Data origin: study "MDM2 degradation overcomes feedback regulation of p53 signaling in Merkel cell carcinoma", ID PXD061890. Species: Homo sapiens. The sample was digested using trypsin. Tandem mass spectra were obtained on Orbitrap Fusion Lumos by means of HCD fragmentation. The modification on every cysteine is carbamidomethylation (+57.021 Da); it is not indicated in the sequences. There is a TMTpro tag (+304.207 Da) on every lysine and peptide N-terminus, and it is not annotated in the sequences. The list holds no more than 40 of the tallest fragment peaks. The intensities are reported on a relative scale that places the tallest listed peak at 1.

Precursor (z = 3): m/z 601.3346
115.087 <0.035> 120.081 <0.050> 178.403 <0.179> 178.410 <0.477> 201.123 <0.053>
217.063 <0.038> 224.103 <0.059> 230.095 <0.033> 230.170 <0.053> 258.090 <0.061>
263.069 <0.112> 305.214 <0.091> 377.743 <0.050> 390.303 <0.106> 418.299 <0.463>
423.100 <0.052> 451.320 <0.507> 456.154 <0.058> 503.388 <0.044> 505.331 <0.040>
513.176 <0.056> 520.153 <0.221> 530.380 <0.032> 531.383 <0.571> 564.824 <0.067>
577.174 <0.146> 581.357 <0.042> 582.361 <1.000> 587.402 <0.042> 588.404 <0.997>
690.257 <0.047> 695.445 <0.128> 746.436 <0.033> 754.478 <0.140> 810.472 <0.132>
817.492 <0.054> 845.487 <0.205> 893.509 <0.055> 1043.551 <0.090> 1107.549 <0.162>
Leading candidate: LLGPCM(+15.99)DIMK 99%
Mods: oxidation on M6
Elemental formula: C66[13C]14H138N14[15N]4O21S3
Calculated monoisotopic mass: 1800.9797 Da
Precursor mass error: +1.2 ppm
Bonds covered: 8 of 9
Observed mass: 1800.982 Da
Identified fragments: 230.095 [internal PC-CO] | 258.090 [internal PC] | 263.069 [internal M(+15.99)D] | 305.214 [tag ion] | 390.303 [a1] | 418.299 [b1] | 423.100 [internal CM(+15.99)D] | 451.320 [y1] | 503.388 [a2] | 520.153 [internal PCM(+15.99)D] | 531.383 [b2] | 582.361 [y2] | 588.404 [b3] | 695.445 [y3] | 810.472 [y4] | 817.492 [a5] | 845.487 [b5] | 893.509 [y5-CH4SO] | 1043.551 [b7-CH4SO] | 1107.549 [b7]